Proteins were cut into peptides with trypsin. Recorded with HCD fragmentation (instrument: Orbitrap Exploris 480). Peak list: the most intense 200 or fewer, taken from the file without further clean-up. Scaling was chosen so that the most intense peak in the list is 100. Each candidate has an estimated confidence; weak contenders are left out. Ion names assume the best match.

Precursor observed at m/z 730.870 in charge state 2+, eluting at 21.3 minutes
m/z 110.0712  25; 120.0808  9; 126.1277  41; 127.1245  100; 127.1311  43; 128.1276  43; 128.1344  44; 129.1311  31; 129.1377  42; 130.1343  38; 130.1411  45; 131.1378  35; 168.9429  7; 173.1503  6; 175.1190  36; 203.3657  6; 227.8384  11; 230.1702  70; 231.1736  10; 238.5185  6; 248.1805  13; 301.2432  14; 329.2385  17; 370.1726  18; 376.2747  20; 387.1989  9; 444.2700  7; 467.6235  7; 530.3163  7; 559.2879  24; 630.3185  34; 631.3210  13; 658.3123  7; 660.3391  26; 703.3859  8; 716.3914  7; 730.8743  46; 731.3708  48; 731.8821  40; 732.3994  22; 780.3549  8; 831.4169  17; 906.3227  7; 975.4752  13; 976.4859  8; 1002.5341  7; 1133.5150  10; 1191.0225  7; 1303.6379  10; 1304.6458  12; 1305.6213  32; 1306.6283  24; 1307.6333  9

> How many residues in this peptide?
11 residues.

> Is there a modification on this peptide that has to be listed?
Yes, the peptide carries a TMT 6/10/11-plex tag on the N-terminus.

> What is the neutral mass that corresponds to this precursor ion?
(m/z − 1.00728) × 2 = 1459.725 Da.

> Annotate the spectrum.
{"126.1277": "tag reporter", "127.1245": "tag reporter", "127.1311": "tag reporter", "128.1276": "tag reporter", "128.1344": "tag reporter", "129.1311": "tag reporter", "129.1377": "tag reporter", "130.1343": "tag reporter", "130.1411": "tag reporter", "131.1378": "tag reporter", "175.1190": "y1", "230.1702": "cleaved tag", "231.1736": "cleaved tag 13C", "301.2432": "a1", "329.2385": "b1", "370.1726": "y3-NH3", "387.1989": "y3", "530.3163": "b3", "630.3185": "y6", "631.3210": "y6 13C", "716.3914": "b4", "730.8743": "precursor²⁺", "731.3708": "precursor²⁺ 13C", "831.4169": "b5", "975.4752": "b7", "976.4859": "b7 13C"}

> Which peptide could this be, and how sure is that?
[+229.1629]-VSNWDSGVPDR 99%